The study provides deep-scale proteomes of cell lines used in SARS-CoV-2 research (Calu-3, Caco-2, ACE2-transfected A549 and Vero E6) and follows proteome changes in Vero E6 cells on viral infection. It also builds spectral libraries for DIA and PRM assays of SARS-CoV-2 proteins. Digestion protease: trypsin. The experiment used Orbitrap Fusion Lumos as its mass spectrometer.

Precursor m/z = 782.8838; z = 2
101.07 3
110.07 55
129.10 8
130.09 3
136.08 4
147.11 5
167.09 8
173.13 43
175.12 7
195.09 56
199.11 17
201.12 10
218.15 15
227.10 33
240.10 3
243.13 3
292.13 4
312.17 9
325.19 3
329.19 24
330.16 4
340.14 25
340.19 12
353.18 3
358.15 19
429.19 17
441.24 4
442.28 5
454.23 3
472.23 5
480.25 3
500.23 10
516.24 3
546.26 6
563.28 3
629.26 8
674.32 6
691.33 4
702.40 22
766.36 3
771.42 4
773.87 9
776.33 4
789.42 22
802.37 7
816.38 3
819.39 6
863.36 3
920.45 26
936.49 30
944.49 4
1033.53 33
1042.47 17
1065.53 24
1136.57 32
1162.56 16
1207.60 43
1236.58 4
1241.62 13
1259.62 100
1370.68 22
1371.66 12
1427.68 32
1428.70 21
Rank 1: HGYAAEFSPYLPGR
Probability: 99%
Modifications: none; Monoisotopic mass: 1563.7470 Da; Precursor error: +3.8 ppm; Explained intensity: 53%; Bonds covered: 11 of 13; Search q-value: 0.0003; Stretches of unproven order: P9-Y10, P12-G13
Matched peaks: 110.07 (Imm-H), 136.08 (Imm-Y), 167.09 (a2), 175.12 (y1), 195.09 (b2), 292.13 (internal-GYA), 312.17 (y3-NH3), 329.19 (y3), 330.16 (a3), 340.14 (b3-H2O), 358.15 (b3), 429.19 (b4), 442.28 (y4), 472.23 (a5), 500.23 (b5), 629.26 (b6), 702.40 (y6), 771.42 (y7-H2O), 773.87 (parent-H2O(2+)), 776.33 (b7), 789.42 (y7), 863.36 (b8), 936.49 (y8), 1065.53 (y9), 1136.57 (y10), 1207.60 (y11), 1236.58 (b11), 1370.68 (y12), 1427.68 (y13)